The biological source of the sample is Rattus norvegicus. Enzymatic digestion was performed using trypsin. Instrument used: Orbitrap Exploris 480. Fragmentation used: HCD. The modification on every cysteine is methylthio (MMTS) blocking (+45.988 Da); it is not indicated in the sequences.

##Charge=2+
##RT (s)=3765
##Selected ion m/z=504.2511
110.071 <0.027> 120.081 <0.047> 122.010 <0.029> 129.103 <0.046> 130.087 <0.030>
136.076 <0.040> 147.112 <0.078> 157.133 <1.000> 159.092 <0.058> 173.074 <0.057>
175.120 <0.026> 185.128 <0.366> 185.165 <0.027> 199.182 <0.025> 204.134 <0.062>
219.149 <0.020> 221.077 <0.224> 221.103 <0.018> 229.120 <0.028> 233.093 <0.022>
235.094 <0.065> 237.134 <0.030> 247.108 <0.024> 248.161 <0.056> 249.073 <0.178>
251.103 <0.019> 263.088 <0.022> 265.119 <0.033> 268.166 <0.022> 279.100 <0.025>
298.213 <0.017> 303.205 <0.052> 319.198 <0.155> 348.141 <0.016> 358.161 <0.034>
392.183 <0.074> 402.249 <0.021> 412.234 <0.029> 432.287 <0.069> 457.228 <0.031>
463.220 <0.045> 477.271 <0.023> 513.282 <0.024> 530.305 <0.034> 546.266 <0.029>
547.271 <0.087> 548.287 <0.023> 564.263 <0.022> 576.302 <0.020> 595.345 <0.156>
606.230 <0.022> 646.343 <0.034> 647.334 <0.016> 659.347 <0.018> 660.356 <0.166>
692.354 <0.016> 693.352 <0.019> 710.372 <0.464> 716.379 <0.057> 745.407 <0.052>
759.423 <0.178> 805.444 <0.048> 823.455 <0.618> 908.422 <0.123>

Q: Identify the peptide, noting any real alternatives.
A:
1. VCVIDEVGK (0.99)

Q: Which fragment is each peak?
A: 129.10 y1-H2O, 130.09 y1-NH3, 147.11 y1, 204.13 y2, 221.08 a2, 249.07 b2, 303.21 y3, 348.14 b3, 358.16 int(IDE), 457.23 int(VIDE), 547.27 y5, 660.36 y6, 759.42 y7, 908.42 y8

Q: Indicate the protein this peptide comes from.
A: Nucleoside-triphosphatase, cancer-related (Ntpcr, A0A8I6GIM3), residues 170 to 178.

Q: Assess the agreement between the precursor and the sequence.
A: Calculation gives m/z 504.2486, hence an error of +4.9 ppm.